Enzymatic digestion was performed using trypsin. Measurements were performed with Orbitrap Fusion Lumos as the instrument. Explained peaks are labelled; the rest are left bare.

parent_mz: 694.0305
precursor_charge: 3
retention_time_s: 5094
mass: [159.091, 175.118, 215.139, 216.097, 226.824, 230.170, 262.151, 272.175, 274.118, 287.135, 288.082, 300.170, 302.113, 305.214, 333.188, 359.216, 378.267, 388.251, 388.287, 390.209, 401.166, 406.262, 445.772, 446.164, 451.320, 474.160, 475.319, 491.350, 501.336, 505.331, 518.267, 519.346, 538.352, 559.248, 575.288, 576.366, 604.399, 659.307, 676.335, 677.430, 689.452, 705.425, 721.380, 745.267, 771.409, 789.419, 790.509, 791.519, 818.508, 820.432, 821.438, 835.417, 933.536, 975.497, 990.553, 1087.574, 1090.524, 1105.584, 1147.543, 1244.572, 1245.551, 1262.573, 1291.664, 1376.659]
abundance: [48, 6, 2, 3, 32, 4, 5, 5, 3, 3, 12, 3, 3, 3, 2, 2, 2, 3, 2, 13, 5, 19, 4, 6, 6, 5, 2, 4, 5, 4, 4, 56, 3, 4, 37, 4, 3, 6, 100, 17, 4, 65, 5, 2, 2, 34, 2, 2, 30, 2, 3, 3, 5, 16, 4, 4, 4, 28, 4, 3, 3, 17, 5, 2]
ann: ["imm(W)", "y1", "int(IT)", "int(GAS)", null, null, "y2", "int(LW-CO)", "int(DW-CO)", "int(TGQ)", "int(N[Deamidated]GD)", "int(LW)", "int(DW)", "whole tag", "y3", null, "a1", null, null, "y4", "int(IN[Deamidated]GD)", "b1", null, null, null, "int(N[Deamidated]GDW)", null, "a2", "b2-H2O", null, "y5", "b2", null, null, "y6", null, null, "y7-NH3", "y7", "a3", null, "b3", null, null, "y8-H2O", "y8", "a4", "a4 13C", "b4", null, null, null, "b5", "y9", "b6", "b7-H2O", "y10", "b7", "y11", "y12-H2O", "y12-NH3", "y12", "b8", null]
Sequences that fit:
1) [TMTpro]-TLWIN[Deamidated]GDWITGQGASR [99%]
Mods: a TMTpro tag on the N-terminus and deamidation on N5
Molecular formula: C87[13C]7H143N23[15N]2O28
Calculated monoisotopic mass: 2079.0710 Da
Precursor error: -0.6 ppm
Bonds covered: 15 of 15
Precursor neutral mass: 2079.070 Da
Residues the ladder does not order: none